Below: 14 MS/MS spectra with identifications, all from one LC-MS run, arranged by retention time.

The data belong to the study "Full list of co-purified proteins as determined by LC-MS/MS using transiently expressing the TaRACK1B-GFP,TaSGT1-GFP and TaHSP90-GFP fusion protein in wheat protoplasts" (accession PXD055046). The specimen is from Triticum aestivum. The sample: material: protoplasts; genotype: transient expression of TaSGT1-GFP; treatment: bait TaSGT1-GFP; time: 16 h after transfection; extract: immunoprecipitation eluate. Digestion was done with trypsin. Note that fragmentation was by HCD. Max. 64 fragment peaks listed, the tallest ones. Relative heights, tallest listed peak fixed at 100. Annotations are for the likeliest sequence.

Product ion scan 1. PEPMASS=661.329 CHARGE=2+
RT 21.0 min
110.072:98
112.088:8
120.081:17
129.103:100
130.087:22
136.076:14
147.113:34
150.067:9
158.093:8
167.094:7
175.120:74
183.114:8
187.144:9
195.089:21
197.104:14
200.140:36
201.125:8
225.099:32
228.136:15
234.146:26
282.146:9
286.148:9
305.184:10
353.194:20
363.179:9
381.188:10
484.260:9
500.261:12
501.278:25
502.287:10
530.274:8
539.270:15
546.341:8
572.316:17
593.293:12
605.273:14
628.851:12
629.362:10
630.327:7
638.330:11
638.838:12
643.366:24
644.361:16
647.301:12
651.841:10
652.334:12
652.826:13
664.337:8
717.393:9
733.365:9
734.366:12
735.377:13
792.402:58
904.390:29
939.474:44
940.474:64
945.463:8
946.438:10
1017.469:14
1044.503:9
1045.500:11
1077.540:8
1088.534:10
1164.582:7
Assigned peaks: 110.072 = H immonium | 129.103 = y1-H2O | 130.087 = y1-NH3 | 147.113 = y1 | 234.146 = y2 | 282.146 = b3 | 305.184 = y3 | 605.273 = b6 | 652.334 = precursor-H2O++ | 652.826 = precursor-NH3++ | 717.393 = y7 | 904.390 = b9 | 1017.469 = b10 | 1088.534 = b11
Best match: [Gln->pyro-Glu]-QAVADHANNLASK
Estimated confidence: 99%
Likely co-fragmented peptide: GVSHFGYAPGTAR, charge 2, m/z 660.33; its peaks: 175.120 = y1 | 381.188 = b4 | 501.278 = y5 | 572.316 = y6 | 735.377 = y7 | 792.402 = y8 | 939.474 = y9

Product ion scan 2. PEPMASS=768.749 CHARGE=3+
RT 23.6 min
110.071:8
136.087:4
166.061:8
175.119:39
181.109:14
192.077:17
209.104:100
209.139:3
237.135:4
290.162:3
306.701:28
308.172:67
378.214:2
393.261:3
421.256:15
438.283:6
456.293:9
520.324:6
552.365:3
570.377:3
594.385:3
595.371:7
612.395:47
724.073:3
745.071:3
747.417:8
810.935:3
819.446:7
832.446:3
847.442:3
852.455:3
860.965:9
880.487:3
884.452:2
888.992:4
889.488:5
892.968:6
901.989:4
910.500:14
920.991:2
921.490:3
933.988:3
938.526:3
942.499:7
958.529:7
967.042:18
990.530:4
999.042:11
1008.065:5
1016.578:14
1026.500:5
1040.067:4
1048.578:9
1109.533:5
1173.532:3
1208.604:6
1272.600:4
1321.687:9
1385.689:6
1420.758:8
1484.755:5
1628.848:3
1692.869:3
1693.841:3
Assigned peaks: 110.071 = H immonium | 175.119 = y1 | 181.109 = a2 | 209.104 = b2 | 209.139 = int. HV-CO | 237.135 = int. HV | 290.162 = b3-H2O | 306.701 = y5++ | 308.172 = b3 | 393.261 = a4 | 421.256 = b4 | 438.283 = int. PALR | 520.324 = b5 | 595.371 = y5-NH3 | 612.395 = y5 | 745.071 = y20+++ | 747.417 = precursor-CH4SO+++ | 810.935 = y15-NH3++ | 819.446 = y15++ | 860.965 = y16-CH4SO++ | 884.452 = y16-NH3++ | 892.968 = y16++ | 910.500 = y17-CH4SO++ | 933.988 = y17-NH3++ | 942.499 = y17++ | 967.042 = y18-CH4SO++ | 990.530 = y18-NH3++ | 999.042 = y18++ | 1016.578 = y19-CH4SO++ | 1040.067 = y19-NH3++ | 1048.578 = y19++ | 1628.848 = b16-CH4SO
Best match: AHVIVM[Oxidation]GATNRPNSIDPALRR
Estimated confidence: 90%

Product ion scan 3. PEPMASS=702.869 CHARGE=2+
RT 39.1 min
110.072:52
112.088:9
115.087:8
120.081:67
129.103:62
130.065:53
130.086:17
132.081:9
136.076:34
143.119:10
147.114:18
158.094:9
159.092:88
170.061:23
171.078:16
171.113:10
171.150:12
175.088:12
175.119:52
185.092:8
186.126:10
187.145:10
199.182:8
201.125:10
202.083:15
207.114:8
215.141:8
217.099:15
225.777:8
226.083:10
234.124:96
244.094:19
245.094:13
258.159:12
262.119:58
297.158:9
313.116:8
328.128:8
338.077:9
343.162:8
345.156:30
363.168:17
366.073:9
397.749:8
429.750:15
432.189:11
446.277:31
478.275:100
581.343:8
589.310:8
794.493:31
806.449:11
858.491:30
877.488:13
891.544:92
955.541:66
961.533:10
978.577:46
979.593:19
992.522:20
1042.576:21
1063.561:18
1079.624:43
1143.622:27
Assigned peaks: 112.088 = R-NH3 immonium | 120.081 = F immonium | 158.094 = y1-NH3 | 175.119 = y1 | 234.124 = a2 | 245.094 = b2-NH3 | 262.119 = b2 | 345.156 = b3-H2O | 363.168 = b3 | 397.749 = y7-CH4SO++ | 429.750 = y7++ | 432.189 = b4-H2O | 446.277 = y8-CH4SO++ | 478.275 = y8++ | 794.493 = y7-CH4SO | 858.491 = y7 | 891.544 = y8-CH4SO | 955.541 = y8 | 978.577 = y9-CH4SO | 1042.576 = y9 | 1079.624 = y10-CH4SO | 1143.622 = y10
Best match: NFTSPPNM[Oxidation]IVIR
Estimated confidence: 90%
Likely co-fragmented peptide: ENVADAQATFLAR, charge 2, m/z 703.36; its peaks: 244.094 = b2 | 343.162 = b3 | 877.488 = y8 | 992.522 = y9 | 1063.561 = y10

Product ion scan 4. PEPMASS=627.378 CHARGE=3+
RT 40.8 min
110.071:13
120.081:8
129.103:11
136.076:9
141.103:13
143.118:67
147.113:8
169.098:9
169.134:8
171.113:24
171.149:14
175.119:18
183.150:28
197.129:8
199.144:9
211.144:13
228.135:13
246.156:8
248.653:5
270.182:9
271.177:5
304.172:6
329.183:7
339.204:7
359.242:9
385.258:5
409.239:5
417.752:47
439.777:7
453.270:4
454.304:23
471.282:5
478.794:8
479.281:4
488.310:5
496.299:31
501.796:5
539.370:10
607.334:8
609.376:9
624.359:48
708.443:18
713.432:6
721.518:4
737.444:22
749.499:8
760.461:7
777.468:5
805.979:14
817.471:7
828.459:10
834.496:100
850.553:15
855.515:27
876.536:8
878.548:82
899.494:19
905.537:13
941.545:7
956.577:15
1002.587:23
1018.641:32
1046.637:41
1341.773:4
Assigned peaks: 110.071 = H immonium | 141.103 = int. PA-CO | 143.118 = a2 | 169.098 = int. PA | 171.113 = b2 | 175.119 = y1 | 183.150 = int. PL-CO | 211.144 = int. PL | 246.156 = y2 | 248.653 = y4++ | 270.182 = b3 | 304.172 = y5-NH3++ | 339.204 = int. PIQ | 359.242 = y3 | 409.239 = y7-NH3++ | 417.752 = y7++ | 439.777 = b8++ | 453.270 = y8++ | 496.299 = y4 | 501.796 = y9++ | 539.370 = b5 | 607.334 = y5-NH3 | 624.359 = y5 | 737.444 = y6 | 749.499 = b7 | 805.979 = y14++ | 817.471 = y7-NH3 | 834.496 = y7 | 850.553 = a8 | 855.515 = y15++ | 878.548 = b8 | 905.537 = y8 | 1002.587 = y9 | 1018.641 = a10 | 1046.637 = b10 | 1341.773 = y12
Best match: GIVLRPLEPAPIQHLAR
Estimated confidence: 99%

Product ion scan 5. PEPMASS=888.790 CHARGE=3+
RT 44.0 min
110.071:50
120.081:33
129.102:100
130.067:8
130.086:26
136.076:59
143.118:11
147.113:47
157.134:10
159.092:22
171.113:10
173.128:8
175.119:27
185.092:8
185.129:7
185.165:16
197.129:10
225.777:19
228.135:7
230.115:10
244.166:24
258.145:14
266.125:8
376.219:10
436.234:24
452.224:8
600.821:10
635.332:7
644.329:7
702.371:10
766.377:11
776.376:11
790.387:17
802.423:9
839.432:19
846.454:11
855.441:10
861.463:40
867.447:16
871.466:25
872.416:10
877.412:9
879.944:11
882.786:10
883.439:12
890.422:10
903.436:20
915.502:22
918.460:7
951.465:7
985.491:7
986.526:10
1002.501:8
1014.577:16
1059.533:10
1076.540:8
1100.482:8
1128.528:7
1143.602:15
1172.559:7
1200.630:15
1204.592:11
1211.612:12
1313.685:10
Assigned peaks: 110.071 = H immonium | 120.081 = F immonium | 129.102 = y1-H2O | 130.086 = y1-NH3 | 147.113 = y1 | 185.165 = a2 | 258.145 = y2-NH3 | 376.219 = y3 | 452.224 = y8++ | 600.821 = b11++ | 766.377 = y7 | 802.423 = b7 | 839.432 = y8-CH4SO | 882.786 = precursor-H2O+++ | 903.436 = y8 | 915.502 = b8 | 951.465 = y18-H2O++ | 985.491 = y9-NH3 | 1002.501 = y9 | 1014.577 = b9 | 1143.602 = b10 | 1200.630 = b11 | 1204.592 = y11
Best match: VINDRFGIVEGLM[Oxidation]TTVHAM[Oxidation]TATQK
Estimated confidence: 90%

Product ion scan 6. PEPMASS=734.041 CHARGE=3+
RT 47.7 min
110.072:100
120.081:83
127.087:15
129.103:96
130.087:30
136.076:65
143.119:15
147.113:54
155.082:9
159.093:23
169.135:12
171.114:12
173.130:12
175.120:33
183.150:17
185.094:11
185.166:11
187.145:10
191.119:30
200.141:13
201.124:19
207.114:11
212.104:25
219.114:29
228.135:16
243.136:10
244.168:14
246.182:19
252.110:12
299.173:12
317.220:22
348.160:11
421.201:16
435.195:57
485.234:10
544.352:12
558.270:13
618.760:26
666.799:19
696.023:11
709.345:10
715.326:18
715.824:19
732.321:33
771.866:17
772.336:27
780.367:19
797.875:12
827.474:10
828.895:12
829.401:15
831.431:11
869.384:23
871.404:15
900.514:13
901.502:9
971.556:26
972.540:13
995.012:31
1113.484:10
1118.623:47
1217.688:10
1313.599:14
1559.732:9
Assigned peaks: 110.072 = H immonium | 120.081 = F immonium | 129.103 = y1-H2O | 130.087 = y1-NH3 | 136.076 = Y immonium | 147.113 = y1 | 212.104 = b3 | 246.182 = y2 | 299.173 = int. NIA | 317.220 = y3 | 544.352 = y5 | 696.023 = y19+++ | 828.895 = b16++ | 829.401 = b16++ iso1 | 900.514 = y8 | 971.556 = y9 | 995.012 = y18++ | 1118.623 = y10 | 1217.688 = y11
Best match: GGPPSTYADHVFANEINIAVK
Estimated confidence: 99%

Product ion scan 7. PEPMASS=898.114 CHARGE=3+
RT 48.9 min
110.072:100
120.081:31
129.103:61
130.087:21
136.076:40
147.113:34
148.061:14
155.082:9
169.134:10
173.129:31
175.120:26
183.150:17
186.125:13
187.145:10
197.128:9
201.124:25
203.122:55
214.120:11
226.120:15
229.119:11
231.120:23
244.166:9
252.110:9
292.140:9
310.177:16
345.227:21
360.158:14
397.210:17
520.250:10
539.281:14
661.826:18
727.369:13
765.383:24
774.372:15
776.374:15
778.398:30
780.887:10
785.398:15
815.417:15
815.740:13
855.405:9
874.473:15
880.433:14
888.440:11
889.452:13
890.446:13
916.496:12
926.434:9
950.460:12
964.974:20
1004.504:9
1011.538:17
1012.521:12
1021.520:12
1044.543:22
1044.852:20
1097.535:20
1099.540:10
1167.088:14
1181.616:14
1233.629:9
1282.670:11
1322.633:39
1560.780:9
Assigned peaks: 110.072 = H immonium | 120.081 = F immonium | 129.103 = y1-H2O | 130.087 = y1-NH3 | 136.076 = Y immonium | 147.113 = y1 | 155.082 = int. PG | 201.124 = int. VE-CO | 203.122 = a2 | 226.120 = int. PQ | 229.119 = int. VE | 231.120 = b2 | 292.140 = int. PGH | 310.177 = y2 | 360.158 = b3 | 397.210 = y3 | 520.250 = int. PGHLD | 539.281 = y5 | 661.826 = y12++ | 765.383 = y7 | 778.398 = y21+++ | 950.460 = y9 | 964.974 = y17++ | 1004.504 = b18-NH3++ | 1012.521 = y18-H2O++ | 1021.520 = y18++ | 1097.535 = y10 | 1167.088 = y21++ | 1233.629 = b11 | 1322.633 = y12
Best match: MVEPGHLDQLLHPQFANPEAASYK
Estimated confidence: 99%

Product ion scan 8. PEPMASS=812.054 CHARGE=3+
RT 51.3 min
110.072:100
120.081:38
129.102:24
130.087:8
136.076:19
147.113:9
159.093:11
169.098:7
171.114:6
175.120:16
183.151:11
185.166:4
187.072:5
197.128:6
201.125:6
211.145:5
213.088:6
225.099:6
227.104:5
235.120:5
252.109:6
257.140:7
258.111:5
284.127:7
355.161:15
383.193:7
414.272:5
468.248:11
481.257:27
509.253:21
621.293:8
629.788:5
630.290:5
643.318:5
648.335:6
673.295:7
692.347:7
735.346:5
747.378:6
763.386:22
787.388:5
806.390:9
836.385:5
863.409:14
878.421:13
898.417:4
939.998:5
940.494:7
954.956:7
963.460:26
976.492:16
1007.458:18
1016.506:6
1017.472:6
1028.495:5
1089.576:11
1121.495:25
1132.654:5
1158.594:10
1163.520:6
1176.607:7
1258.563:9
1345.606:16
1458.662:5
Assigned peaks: 110.072 = H immonium | 120.081 = F immonium | 175.120 = y1 | 187.072 = int. DA | 197.128 = a2 | 201.125 = int. IS | 225.099 = int. SH | 227.104 = int. PE | 235.120 = int. HP | 252.109 = int. HN | 258.111 = int. EQ | 355.161 = b3-NH3 | 468.248 = int. PEQL | 481.257 = a4 | 509.253 = b4 | 629.788 = y11++ | 630.290 = y11++ iso1 | 648.335 = b11-H2O++ | 673.295 = y12++ | 692.347 = y6 | 735.346 = b6 | 763.386 = y7 | 806.390 = precursor-NH3+++ | 836.385 = b14++ | 863.409 = b7 | 878.421 = y8 | 898.417 = b16-H2O++ | 954.956 = y17-NH3++ | 963.460 = y17++ | 976.492 = b8 | 1007.458 = y9 | 1089.576 = b9 | 1121.495 = y10 | 1158.594 = b10-H2O | 1176.607 = b10 | 1258.563 = y11 | 1345.606 = y12 | 1458.662 = y13
Best match: [Gln->pyro-Glu]-QLFHPEQLISHNEDAANNFAR
Estimated confidence: 99%

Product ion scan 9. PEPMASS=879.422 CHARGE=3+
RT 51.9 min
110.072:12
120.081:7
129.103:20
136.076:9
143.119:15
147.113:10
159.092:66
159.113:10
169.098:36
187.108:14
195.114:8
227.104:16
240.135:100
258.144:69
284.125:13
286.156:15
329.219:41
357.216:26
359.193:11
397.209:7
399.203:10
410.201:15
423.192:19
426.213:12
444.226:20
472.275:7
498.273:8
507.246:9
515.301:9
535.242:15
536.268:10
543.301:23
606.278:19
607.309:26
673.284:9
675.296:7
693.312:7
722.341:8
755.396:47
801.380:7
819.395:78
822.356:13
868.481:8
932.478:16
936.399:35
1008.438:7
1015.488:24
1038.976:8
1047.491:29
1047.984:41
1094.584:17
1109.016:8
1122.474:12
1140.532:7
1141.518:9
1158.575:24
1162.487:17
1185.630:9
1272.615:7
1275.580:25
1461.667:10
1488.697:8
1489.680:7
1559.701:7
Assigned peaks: 110.072 = H immonium | 129.103 = y1-H2O | 147.113 = y1 | 159.092 = W immonium | 159.113 = a2 | 169.098 = b2-H2O | 187.108 = b2 | 227.104 = int. PE | 240.135 = b3-H2O | 258.144 = b3 | 284.125 = int. PDA | 286.156 = int. VW | 329.219 = a4 | 357.216 = b4 | 359.193 = y3-CH4SO | 397.209 = int. LPDA | 410.201 = y7++ | 423.192 = y3 | 444.226 = int. SAVW | 472.275 = y4-CH4SO | 515.301 = a5 | 535.242 = int. PGWGH | 536.268 = y4 | 543.301 = b5 | 606.278 = int. PGWGHA | 607.309 = y5 | 673.284 = int. PDALM[Oxidation]E | 722.341 = y6 | 755.396 = y7-CH4SO | 801.380 = y7-H2O | 819.395 = y7 | 868.481 = y8-CH4SO | 932.478 = y8 | 1015.488 = b19++ | 1038.976 = y19-NH3++ | 1047.491 = y19++ | 1047.984 = y19++ iso1 | 1140.532 = y20++ | 1158.575 = y10 | 1272.615 = y11 | 1461.667 = b14-NH3 | 1488.697 = y13 | 1559.701 = y14
Best match: VSAVWPGWGHASENPELPDALM[Oxidation]EK
Estimated confidence: 99%

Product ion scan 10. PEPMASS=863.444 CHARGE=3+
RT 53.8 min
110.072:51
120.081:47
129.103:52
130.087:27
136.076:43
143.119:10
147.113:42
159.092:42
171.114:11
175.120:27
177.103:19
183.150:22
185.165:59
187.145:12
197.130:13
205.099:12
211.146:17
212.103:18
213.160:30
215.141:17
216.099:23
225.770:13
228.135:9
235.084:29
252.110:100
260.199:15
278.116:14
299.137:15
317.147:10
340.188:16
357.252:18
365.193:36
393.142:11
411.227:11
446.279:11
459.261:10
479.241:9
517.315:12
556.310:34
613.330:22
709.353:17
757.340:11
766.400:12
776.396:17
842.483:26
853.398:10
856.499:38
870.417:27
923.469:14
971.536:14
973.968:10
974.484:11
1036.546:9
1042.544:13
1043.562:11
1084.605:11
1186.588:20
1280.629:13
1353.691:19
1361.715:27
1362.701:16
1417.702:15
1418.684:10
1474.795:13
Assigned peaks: 110.072 = H immonium | 120.081 = F immonium | 129.103 = y1-H2O | 130.087 = y1-NH3 | 136.076 = Y immonium | 147.113 = y1 | 185.165 = a2 | 213.160 = b2 | 216.099 = int. GTG | 299.137 = int. TNT-H2O | 317.147 = int. TNT | 411.227 = b4-NH3 | 459.261 = y5 | 556.310 = y6 | 613.330 = y7 | 709.353 = y13++ | 776.396 = y8 | 923.469 = y9 | 973.968 = y18++ | 1036.546 = y10 | 1353.691 = y13-CH4SO | 1417.702 = y13
Best match: VLTNTLETADLPHM[Oxidation]LFYGPPGTGK
Estimated confidence: 90%

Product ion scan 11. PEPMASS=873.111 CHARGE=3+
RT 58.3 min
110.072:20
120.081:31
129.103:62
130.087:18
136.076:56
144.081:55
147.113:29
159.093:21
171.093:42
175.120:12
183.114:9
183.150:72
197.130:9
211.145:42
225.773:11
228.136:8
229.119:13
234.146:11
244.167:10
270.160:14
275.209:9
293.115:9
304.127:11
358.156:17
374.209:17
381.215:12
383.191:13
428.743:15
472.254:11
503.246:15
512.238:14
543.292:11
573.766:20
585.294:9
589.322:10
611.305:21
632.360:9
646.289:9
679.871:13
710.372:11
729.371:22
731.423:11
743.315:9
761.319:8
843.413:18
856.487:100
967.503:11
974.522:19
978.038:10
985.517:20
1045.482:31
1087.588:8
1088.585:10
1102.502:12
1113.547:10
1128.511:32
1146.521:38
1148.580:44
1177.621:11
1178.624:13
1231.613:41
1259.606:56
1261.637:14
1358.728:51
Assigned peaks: 129.103 = y1-H2O | 130.087 = y1-NH3 | 136.076 = Y immonium | 147.113 = y1 | 159.093 = W immonium | 183.150 = int. LP-CO | 211.145 = int. LP | 229.119 = int. ID | 293.115 = int. YE | 374.209 = int. PIY | 383.191 = int. PGLD | 428.743 = y8++ | 472.254 = b4 | 512.238 = int. PGLDE | 543.292 = b5 | 573.766 = b10++ | 589.322 = y5 | 611.305 = int. PGLDEV | 679.871 = y12++ | 729.371 = b6 | 843.413 = b7 | 856.487 = y8 | 967.503 = y9-H2O | 985.517 = y9 | 1045.482 = b9 | 1128.511 = b10-H2O | 1146.521 = b10 | 1148.580 = y10 | 1231.613 = a11 | 1259.606 = b11 | 1358.728 = y12
Best match: SRIDAWNSDTLPIYEPGLDEVVK
Estimated confidence: 99%

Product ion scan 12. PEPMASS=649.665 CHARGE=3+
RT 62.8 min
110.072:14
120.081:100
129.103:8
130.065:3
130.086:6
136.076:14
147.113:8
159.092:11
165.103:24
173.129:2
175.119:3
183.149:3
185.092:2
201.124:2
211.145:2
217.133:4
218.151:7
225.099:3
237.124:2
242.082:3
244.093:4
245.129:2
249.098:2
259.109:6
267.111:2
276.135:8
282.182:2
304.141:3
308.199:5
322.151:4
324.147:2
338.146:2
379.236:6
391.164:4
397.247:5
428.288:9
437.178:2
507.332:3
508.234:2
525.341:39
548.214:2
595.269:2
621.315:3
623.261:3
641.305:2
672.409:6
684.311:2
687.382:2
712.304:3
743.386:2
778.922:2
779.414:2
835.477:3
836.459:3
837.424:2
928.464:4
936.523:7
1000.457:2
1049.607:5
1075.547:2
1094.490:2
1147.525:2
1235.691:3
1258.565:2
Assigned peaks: 110.072 = H immonium | 120.081 = F immonium | 129.103 = y1-H2O | 130.086 = y1-NH3 | 136.076 = Y immonium | 147.113 = y1 | 159.092 = W immonium | 183.149 = int. PL-CO | 185.092 = int. PS | 201.124 = y2-NH3 | 211.145 = int. PL | 217.133 = int. FP-CO | 218.151 = y2 | 225.099 = int. SH | 244.093 = int. QD | 245.129 = int. FP | 259.109 = b2-NH3 | 276.135 = b2 | 282.182 = int. PLA | 304.141 = int. PSH-H2O | 308.199 = int. PPL | 322.151 = int. PSH | 324.147 = int. HW | 379.236 = int. PPLA | 391.164 = b3 | 428.288 = y4 | 437.178 = int. DPSH | 508.234 = int. PSHW | 525.341 = y5 | 621.315 = int. PSHWL | 672.409 = y6 | 684.311 = a6 | 712.304 = b6 | 778.922 = y13++ | 835.477 = y7 | 936.523 = y8 | 1049.607 = y9 | 1235.691 = y10 | 1258.565 = b10-NH3
Best match: FQDPSHWLTYFPPLAK
Estimated confidence: 99%

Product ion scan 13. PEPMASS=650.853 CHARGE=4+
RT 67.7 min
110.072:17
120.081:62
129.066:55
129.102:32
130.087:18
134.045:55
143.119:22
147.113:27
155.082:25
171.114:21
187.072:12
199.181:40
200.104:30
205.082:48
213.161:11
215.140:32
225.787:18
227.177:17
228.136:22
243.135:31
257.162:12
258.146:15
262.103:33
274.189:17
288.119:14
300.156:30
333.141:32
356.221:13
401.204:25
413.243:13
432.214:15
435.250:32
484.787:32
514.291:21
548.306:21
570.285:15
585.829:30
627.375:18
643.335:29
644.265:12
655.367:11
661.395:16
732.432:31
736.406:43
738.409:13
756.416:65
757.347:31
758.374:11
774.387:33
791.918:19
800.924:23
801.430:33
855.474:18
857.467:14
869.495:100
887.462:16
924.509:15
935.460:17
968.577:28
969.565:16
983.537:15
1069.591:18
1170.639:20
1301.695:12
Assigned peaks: 110.072 = H immonium | 120.081 = F immonium | 129.102 = y1-H2O | 130.087 = y1-NH3 | 143.119 = int. GI-CO | 147.113 = y1 | 171.114 = int. GI | 187.072 = int. EG | 199.181 = a2 | 215.140 = int. IT | 227.177 = b2 | 228.136 = int. IN | 243.135 = int. IE | 257.162 = y2-H2O | 258.146 = y2-NH3 | 300.156 = int. IEG | 356.221 = int. IIE | 413.243 = int. GIIE | 435.250 = y8++ | 484.787 = y9++ | 548.306 = y5 | 570.285 = b5 | 585.829 = y11++ | 661.395 = y6 | 732.432 = y7 | 736.406 = y14++ | 757.347 = b7-NH3 | 774.387 = b7 | 791.918 = y15-H2O++ | 800.924 = y15++ | 801.430 = y15++ iso1 | 857.467 = y16++ | 869.495 = y8 | 887.462 = b8 | 983.537 = b9-NH3 | 1069.591 = y10 | 1170.639 = y11 | 1301.695 = y12
Best match: IINDNFGIIEGLMTTVHAITATQK
Estimated confidence: 90%

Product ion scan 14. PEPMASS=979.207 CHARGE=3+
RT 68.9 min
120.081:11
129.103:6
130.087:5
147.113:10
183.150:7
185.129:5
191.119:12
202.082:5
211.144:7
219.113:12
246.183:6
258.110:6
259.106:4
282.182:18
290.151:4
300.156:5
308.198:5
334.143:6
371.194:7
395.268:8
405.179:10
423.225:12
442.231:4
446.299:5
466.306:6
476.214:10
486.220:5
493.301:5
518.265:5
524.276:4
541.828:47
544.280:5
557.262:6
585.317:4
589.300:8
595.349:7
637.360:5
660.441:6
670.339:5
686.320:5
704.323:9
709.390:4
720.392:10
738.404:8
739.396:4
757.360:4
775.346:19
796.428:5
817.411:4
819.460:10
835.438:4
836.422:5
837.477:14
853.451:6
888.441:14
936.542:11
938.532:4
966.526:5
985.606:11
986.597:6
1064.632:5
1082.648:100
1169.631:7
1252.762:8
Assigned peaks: 120.081 = F immonium | 129.103 = y1-H2O | 130.087 = y1-NH3 | 147.113 = y1 | 183.150 = int. IP-CO | 185.129 = int. AL | 191.119 = a2 | 202.082 = int. NS | 211.144 = int. IP | 219.113 = b2 | 246.183 = y2 | 258.110 = int. ADA | 259.106 = int. NSG | 282.182 = int. AIP | 290.151 = b3 | 300.156 = int. DAL | 308.198 = int. LPP | 334.143 = int. FAD | 371.194 = int. ADAL | 395.268 = int. AIPL | 405.179 = b4 | 423.225 = int. PPID | 446.299 = y4 | 466.306 = int. PLALA | 476.214 = b5 | 493.301 = y9++ | 524.276 = int. PPIDT | 541.828 = y10++ | 589.300 = b6 | 595.349 = int. PLALAE | 637.360 = int. PPIDTL | 660.441 = y6 | 686.320 = b7-H2O | 704.323 = b7 | 757.360 = b8-H2O | 888.441 = b9 | 985.606 = y9 | 1064.632 = y10-H2O | 1082.648 = y10 | 1169.631 = b12 | 1252.762 = y12
Best match: AFADALDAIPLALAENSGLPPIDTLTVVK
Estimated confidence: 99%